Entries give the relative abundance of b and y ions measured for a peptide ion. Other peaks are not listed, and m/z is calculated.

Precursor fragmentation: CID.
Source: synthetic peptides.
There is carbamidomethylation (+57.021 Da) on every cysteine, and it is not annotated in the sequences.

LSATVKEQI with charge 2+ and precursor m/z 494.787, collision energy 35
201.12 35 b(2)
259.15 1 y(4) 2+
260.16 5 y(2)
272.16 4 b(3)
308.69 1 y(5) 2+
359.21 4 y(6) 2+
365.21 2 b(7) 2+
373.21 30 b(4)
389.20 5 y(3)
394.73 12 y(7) 2+
429.24 68 b(8) 2+
438.25 13 y(8) 2+
472.28 45 b(5)
517.30 53 y(4)
600.37 5 b(6)
616.37 54 y(5)
717.41 54 y(6)
729.41 14 b(7)
788.45 100 y(7)
857.47 46 b(8)
875.48 21 y(8)

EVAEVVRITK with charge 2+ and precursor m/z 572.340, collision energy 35
229.12 15 b(2)
248.16 15 y(2)
300.16 15 b(3)
308.71 1 y(5) 2+
358.24 8 y(6) 2+
361.24 9 y(3)
392.22 2 b(7) 2+
422.77 9 y(7) 2+
429.20 19 b(4)
448.76 3 b(8) 2+
458.28 100 y(8) 2+
499.29 19 b(9) 2+
507.82 42 y(9) 2+
517.35 46 y(4)
528.27 16 b(5)
616.41 75 y(5)
627.33 2 b(6)
715.48 67 y(6)
783.44 14 b(7)
844.53 35 y(7)
896.52 29 b(8)
915.56 71 y(8)
997.57 40 b(9)
1014.63 3 y(9)

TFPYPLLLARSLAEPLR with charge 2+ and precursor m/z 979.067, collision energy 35
346.18 2 b(3)
385.26 66 y(3)
471.28 4 y(8) 2+
506.80 4 y(9) 2+
509.24 3 b(4)
514.30 8 y(4)
563.34 4 y(10) 2+
585.34 10 y(5)
606.29 1 b(5)
619.88 4 y(11) 2+
630.36 3 b(11) 2+
676.42 4 y(12) 2+
698.42 9 y(6)
719.38 6 b(6)
722.42 6 b(13) 2+
724.95 22 y(13) 2+
785.45 30 y(7)
806.48 3 y(14) 2+
832.46 50 b(7)
835.47 11 b(15) 2+
855.01 83 y(15) 2+
892.01 5 b(16) 2+
928.54 21 y(16) 2+
941.55 11 y(8)
945.54 4 b(8)
1012.59 7 y(9)
1016.58 2 b(9)
1125.67 7 y(10)
1172.68 10 b(10)
1238.76 2 y(11)
1259.71 4 b(11)
1351.84 3 y(12)
1372.80 6 b(12)
1443.84 9 b(13)
1448.89 8 y(13)
1572.88 100 b(14)
1611.96 1 y(14)
1669.93 1 b(15)
1709.01 2 y(15)
1783.02 18 b(16)
1856.08 1 y(16)

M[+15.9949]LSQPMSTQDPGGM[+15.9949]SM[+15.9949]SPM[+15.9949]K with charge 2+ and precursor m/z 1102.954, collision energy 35
348.16 1 b(3)
391.20 2 y(3)
476.22 5 b(4)
478.23 3 y(4)
573.27 1 b(5)
593.23 1 y(11) 2+
625.27 1 y(5)
657.26 1 y(12) 2+
704.31 5 b(6)
707.79 1 y(13) 2+
712.30 4 y(6)
791.34 4 b(7)
859.34 1 y(7)
865.35 27 y(16) 2+
892.39 4 b(8)
916.36 2 y(8)
929.38 7 y(17) 2+
972.89 5 y(18) 2+
973.38 8 y(9)
1020.45 8 b(9)
1070.43 100 y(10)
1135.48 41 b(10)
1185.46 14 y(11)
1232.53 2 b(11)
1289.55 1 b(12)
1313.52 5 y(12)
1346.57 1 b(13)
1414.56 6 y(13)
1493.61 2 b(14)
1501.60 12 y(14)
1580.64 1 b(15)
1632.64 1 y(15)
1727.67 1 b(16)
1729.69 22 y(16)
1814.71 2 b(17)
1857.75 1 y(17)
1944.78 1 y(18)

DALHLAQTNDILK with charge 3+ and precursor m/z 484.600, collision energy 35
147.11 6 y(1)
187.07 31 b(2)
187.14 31 y(3) 2+
219.11 1 b(4) 2+
260.20 8 y(2)
300.16 5 b(3)
301.68 4 y(5) 2+
311.17 28 b(6) 2+
352.20 16 y(6) 2+
373.28 10 y(3)
375.20 61 b(7) 2+
416.23 33 y(7) 2+
425.72 16 b(8) 2+
437.21 6 b(4)
451.75 6 y(8) 2+
488.31 2 y(4)
508.29 2 y(9) 2+
540.26 10 b(10) 2+
550.30 7 b(5)
576.82 9 y(10) 2+
596.80 22 b(11) 2+
602.35 35 y(5)
621.34 30 b(6)
633.36 100 y(11) 2+
653.34 26 b(12) 2+
668.88 6 y(12) 2+
703.40 64 y(6)
749.39 14 b(7)
831.46 13 y(7)
850.44 1 b(8)
1015.58 1 y(9)
1079.51 1 b(10)
1192.60 1 b(11)

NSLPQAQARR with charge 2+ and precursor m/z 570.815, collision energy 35
175.12 15 y(1)
202.08 14 b(2)
301.18 4 y(5) 2+
315.17 32 b(3)
331.22 1 y(2)
365.21 1 y(6) 2+
402.26 4 y(3)
412.22 1 b(4)
413.74 100 y(7) 2+
470.28 31 y(8) 2+
513.79 26 y(9) 2+
530.32 9 y(4)
540.28 7 b(5)
601.35 9 y(5)
611.31 3 b(6)
729.41 3 y(6)
739.37 2 b(7)
810.41 66 b(8)
826.46 45 y(7)
939.55 3 y(8)
966.51 50 b(9)
1026.58 1 y(9)

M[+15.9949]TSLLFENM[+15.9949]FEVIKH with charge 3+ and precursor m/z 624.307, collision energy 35
199.13 1 y(3) 2+
249.09 12 b(2)
284.17 5 y(2)
336.12 2 b(3)
386.72 1 y(6) 2+
397.26 2 y(3)
449.21 2 b(4)
460.24 2 y(7) 2+
496.32 3 y(4)
517.26 17 y(8) 2+
562.29 4 b(5)
581.78 26 y(9) 2+
625.37 1 y(5)
655.32 68 y(10) 2+
709.36 1 b(6)
711.86 71 y(11) 2+
768.40 51 y(12) 2+
772.44 3 y(6)
811.92 100 y(13) 2+
838.40 1 b(7)
858.42 5 b(14) 2+
862.44 16 y(14) 2+
919.47 1 y(7)
952.44 1 b(8)
1033.51 1 y(8)
1099.48 1 b(9)
1309.62 1 y(10)
1375.59 1 b(11)
1422.71 1 y(11)
1474.66 1 b(12)
1587.74 1 b(13)

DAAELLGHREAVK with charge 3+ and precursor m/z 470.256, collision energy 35
147.11 1 y(1)
159.11 9 y(3) 2+
187.07 11 b(2)
246.18 1 y(2)
258.11 3 b(3)
301.68 1 y(5) 2+
317.22 1 y(3)
370.21 1 y(6) 2+
387.15 2 b(4)
398.72 7 y(7) 2+
404.20 1 b(8) 2+
446.26 1 y(4)
455.27 5 y(8) 2+
482.25 1 b(9) 2+
500.24 1 b(5)
511.81 8 y(9) 2+
546.78 1 b(10) 2+
576.33 17 y(10) 2+
582.29 1 b(11) 2+
611.85 100 y(11) 2+
613.32 14 b(6)
631.83 4 b(12) 2+
647.37 2 y(12) 2+
670.34 1 b(7)
739.42 1 y(6)
796.44 1 y(7)
807.40 1 b(8)
909.53 1 y(8)
1022.61 1 y(9)

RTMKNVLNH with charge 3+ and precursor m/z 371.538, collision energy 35
156.08 27 y(1)
192.11 1 y(3) 2+
195.10 1 b(3) 2+
241.64 2 y(4) 2+
258.16 4 b(2)
259.15 4 b(4) 2+
270.12 8 y(2)
298.66 6 y(5) 2+
316.17 11 b(5) 2+
362.71 5 y(6) 2+
365.71 100 b(6) 2+
383.20 33 y(3)
389.20 23 b(3)
422.25 3 b(7) 2+
428.23 2 y(7) 2+
478.75 26 y(8) 2+
479.27 26 b(8) 2+
482.27 22 y(4)
517.29 44 b(4)
596.32 12 y(5)
631.33 2 b(5)
724.41 1 y(6)
730.40 1 b(6)
843.49 1 b(7)
855.45 1 y(7)
957.53 1 b(8)

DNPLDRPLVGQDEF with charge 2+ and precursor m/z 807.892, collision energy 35
230.08 1 b(2)
295.13 1 y(2)
327.13 1 b(3)
410.16 5 y(3)
440.21 2 b(4)
461.24 1 b(8) 2+
538.21 2 y(4)
539.29 1 b(10) 2+
555.24 4 b(5)
588.29 1 y(10) 2+
595.24 35 y(5)
603.32 2 b(11) 2+
660.83 3 b(12) 2+
693.36 65 y(12) 2+
694.30 26 y(6)
711.34 31 b(6)
725.35 31 b(13) 2+
750.38 3 y(13) 2+
904.44 28 y(8)
921.48 24 b(8)
1020.55 100 b(9)
1060.54 10 y(9)
1077.57 4 b(10)
1175.57 8 y(10)
1205.63 13 b(11)
1288.65 1 y(11)
1320.65 5 b(12)
1385.71 3 y(12)
1449.70 1 b(13)

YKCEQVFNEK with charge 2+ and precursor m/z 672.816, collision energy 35
276.16 3 y(2)
292.17 21 b(2)
355.15 1 b(5) 2+
382.70 1 y(6) 2+
390.20 9 y(3)
447.22 1 y(7) 2+
452.20 14 b(3)
478.22 1 b(7) 2+
527.24 1 y(8) 2+
535.24 1 b(8) 2+
537.27 27 y(4)
581.24 6 b(4)
591.28 19 y(9) 2+
599.76 1 b(9) 2+
636.34 15 y(5)
709.30 4 b(5)
764.39 15 y(6)
808.37 16 b(6)
893.44 25 y(7)
955.43 12 b(7)
1053.47 100 y(8)
1069.48 5 b(8)
1181.56 2 y(9)
1198.52 8 b(9)

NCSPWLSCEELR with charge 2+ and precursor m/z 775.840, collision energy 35
275.08 25 b(2)
288.20 3 y(2)
362.11 13 b(3)
397.18 1 y(6) 2+
417.25 3 y(3)
453.72 1 y(7) 2+
459.17 1 b(4)
546.29 5 y(4)
595.29 22 y(9) 2+
638.80 24 y(10) 2+
645.24 6 b(5)
706.32 18 y(5)
718.82 15 y(11) 2+
758.33 41 b(6)
793.35 60 y(6)
845.36 6 b(7)
906.43 19 y(7)
1005.39 2 b(8)
1092.51 6 y(8)
1134.43 3 b(9)
1189.57 100 y(9)
1263.48 2 b(10)
1276.60 43 y(10)
1376.56 4 b(11)